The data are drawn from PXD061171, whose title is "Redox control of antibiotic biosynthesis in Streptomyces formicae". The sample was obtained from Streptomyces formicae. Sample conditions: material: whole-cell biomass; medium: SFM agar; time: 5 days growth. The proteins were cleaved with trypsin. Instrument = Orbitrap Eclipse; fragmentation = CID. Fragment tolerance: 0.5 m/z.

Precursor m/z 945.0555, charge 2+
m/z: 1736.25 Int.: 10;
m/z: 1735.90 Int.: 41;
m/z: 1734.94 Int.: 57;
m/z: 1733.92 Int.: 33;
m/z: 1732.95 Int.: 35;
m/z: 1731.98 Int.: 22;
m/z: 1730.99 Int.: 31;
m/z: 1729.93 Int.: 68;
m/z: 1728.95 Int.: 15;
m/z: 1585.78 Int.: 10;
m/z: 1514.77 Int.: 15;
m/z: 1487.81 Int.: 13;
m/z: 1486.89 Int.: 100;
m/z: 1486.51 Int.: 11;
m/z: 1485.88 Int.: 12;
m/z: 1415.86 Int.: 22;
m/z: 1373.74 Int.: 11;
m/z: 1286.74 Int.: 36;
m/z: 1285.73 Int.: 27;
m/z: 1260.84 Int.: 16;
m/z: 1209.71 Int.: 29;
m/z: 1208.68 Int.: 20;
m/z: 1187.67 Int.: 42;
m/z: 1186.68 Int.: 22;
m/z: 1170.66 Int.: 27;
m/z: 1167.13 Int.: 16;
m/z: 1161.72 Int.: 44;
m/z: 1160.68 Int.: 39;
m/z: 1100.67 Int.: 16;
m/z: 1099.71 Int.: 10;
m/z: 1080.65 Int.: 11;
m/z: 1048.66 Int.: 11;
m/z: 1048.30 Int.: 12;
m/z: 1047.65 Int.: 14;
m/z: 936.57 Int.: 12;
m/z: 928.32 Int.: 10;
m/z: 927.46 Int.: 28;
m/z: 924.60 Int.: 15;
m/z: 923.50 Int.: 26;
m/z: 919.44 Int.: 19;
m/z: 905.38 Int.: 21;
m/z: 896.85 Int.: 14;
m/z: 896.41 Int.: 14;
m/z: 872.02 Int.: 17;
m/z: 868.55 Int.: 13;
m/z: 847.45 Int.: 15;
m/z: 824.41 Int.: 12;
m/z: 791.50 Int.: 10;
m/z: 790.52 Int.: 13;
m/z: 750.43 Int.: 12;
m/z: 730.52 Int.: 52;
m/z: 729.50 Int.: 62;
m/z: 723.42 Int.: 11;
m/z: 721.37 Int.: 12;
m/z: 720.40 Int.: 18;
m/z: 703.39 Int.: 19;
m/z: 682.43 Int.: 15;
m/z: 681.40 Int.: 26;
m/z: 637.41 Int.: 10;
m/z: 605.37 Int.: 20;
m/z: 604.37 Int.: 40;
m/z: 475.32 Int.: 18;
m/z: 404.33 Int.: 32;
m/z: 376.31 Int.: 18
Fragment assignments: 729.50 is y6 | 1099.71 is y10 | 1186.68 is y11 | 1285.73 is y12 | 1485.88 is y14 | 404.33 is b1 | 475.32 is b2 | 604.37 is b3 | 703.39 is b4 | 790.52 is b5 | 847.45 is b6 | 1160.68 is b9 | 376.31 is a1 | 605.37 is b3 iso1
First choice: [+304.2071]-VAEVSGVVDVLTQLR
Confidence: 0.99
PTMs: a TMTpro tag on the N-terminus | Molecular formula: C77[13C]7H146N20[15N]2O26 | Intensity explained: 23% | Protein: Ester cyclase (KY5_4159c, A0A291QCF6) | Location: 124-138 | Precursor neutral mass: 1888.096 Da | Order not fixed by the main ion series: V7-D9, V10-R15